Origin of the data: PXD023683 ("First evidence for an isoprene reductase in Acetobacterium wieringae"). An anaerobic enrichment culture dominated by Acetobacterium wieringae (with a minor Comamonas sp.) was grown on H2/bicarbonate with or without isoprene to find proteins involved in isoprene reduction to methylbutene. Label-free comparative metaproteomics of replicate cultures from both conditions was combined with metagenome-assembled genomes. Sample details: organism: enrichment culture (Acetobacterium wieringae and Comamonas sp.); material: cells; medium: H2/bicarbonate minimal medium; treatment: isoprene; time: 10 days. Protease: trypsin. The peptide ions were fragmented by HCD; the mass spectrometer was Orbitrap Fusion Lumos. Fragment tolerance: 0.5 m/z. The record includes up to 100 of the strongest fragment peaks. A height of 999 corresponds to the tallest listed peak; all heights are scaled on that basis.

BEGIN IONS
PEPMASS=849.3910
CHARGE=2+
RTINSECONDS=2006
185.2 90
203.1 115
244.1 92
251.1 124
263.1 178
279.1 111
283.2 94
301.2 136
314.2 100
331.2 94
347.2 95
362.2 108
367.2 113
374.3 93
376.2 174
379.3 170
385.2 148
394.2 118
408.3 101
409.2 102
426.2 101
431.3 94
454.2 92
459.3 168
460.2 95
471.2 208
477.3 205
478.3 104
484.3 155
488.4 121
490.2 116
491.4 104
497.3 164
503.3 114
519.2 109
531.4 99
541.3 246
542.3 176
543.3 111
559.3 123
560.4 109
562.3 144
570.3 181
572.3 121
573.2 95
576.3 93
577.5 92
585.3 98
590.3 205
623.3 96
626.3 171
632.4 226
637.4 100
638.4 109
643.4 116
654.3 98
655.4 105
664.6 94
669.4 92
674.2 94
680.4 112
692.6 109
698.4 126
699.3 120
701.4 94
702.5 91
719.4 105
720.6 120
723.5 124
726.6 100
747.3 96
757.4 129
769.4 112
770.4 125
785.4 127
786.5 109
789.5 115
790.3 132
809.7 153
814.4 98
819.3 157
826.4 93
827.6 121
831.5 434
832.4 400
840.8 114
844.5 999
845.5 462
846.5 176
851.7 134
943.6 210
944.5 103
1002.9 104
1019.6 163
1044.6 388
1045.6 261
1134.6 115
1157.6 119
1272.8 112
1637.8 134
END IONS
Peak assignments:
mz,ion
374.3,y3
503.3,y4
632.4,y5
747.3,y6
844.5,y7
943.6,y8
1044.6,y9
1157.6,y10
1272.8,y11
279.1,b2
426.2,b3
541.3,b4
654.3,b5
408.3,b3-H2O
251.1,a2
626.3,a5
845.5,y7 iso1
944.5,y8 iso1
1045.6,y9 iso1
Interpretation: FMM[+15.9949]DITVPDEEVQK [0.95]
Modified residues: oxidation on M3
Precursor mass error: -0.8 ppm
Matched intensity: 28%
Observed mass: 1696.767 Da